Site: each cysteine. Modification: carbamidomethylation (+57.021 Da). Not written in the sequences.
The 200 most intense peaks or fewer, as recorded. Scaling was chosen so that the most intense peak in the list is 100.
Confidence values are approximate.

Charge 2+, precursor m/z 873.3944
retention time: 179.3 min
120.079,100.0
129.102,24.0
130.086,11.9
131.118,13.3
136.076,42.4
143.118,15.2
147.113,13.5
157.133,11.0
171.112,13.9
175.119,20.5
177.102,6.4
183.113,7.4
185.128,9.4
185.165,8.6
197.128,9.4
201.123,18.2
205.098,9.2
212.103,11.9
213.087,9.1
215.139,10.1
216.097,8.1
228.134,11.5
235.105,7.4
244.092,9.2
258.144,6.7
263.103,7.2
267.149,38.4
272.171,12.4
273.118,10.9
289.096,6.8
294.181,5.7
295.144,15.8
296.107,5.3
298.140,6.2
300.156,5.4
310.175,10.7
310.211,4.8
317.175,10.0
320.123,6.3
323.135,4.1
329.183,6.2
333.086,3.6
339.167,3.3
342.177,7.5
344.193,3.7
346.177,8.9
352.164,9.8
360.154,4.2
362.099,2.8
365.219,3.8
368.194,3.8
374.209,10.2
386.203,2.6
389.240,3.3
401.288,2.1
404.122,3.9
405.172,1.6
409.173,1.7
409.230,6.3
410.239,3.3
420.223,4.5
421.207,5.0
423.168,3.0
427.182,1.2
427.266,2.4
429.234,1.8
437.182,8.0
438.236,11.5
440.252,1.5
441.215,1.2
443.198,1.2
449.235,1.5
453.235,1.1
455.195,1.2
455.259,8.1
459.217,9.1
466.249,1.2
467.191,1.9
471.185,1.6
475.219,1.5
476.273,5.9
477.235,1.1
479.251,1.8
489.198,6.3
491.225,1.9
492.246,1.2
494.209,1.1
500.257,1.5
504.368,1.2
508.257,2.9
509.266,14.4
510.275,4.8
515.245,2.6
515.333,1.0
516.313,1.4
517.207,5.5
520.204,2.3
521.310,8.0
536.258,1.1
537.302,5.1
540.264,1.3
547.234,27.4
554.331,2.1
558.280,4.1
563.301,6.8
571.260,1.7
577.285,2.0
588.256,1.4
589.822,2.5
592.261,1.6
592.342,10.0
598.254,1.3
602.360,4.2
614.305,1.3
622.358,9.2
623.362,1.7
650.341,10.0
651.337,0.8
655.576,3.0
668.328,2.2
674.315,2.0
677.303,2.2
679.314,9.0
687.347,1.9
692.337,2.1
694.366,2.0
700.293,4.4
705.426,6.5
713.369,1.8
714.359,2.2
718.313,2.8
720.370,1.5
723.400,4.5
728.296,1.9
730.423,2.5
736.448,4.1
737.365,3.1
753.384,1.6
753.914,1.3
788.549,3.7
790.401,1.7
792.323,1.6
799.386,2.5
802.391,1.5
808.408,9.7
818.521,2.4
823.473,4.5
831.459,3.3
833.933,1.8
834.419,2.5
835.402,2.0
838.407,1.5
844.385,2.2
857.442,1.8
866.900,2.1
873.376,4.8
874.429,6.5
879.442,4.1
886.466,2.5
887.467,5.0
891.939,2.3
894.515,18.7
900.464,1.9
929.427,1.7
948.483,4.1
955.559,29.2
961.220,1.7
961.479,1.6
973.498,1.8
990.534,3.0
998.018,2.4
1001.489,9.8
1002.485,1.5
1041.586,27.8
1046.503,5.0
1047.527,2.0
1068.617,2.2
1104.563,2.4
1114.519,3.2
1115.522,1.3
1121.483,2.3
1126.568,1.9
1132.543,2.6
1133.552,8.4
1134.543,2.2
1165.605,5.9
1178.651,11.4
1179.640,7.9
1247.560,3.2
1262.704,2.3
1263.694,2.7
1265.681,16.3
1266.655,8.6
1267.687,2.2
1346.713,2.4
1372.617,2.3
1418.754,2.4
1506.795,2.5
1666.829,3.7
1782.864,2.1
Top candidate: FFGFDMDYTLAQYK
Match confidence: 99%
PTMs: none
Chemical formula: C84H112N16O23S
Precursor mass error: -3.7 ppm
Backbone bonds with an ion: 12 of 13
Protein match: Putative cytosolic purine 5-nucleotidase (A0A3Q0KP95)
Order not shown by the fragments: none
Annotation: 120.079 = F immonium, 129.102 = y1-H2O, 130.086 = y1-NH3, 136.076 = Y immonium, 147.113 = y1, 267.149 = a2, 295.144 = b2, 310.175 = y2, 320.123 = int GFD, 352.164 = b3, 362.099 = int DMD, 420.223 = y3-H2O, 421.207 = y3-NH3, 438.236 = y3, 449.235 = int YTLA, 467.191 = int FGFD, 492.246 = y4-NH3, 509.266 = y4, 622.358 = y5, 623.362 = y5 M+1, 723.400 = y6, 886.466 = y7, 1001.489 = y8, 1002.485 = y8 M+1, 1114.519 = y9-H2O, 1115.522 = y9-H2O M+1, 1132.543 = y9, 1247.560 = y10

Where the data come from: The sample was sourced from Schistosoma mansoni. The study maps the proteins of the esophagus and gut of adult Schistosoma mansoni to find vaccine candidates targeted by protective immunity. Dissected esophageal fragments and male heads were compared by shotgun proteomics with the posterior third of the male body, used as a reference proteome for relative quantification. The sample: material: male posterior third (back end); time: adult, 45 days after mouse infection; sex: male. The proteins underwent trypsin digestion.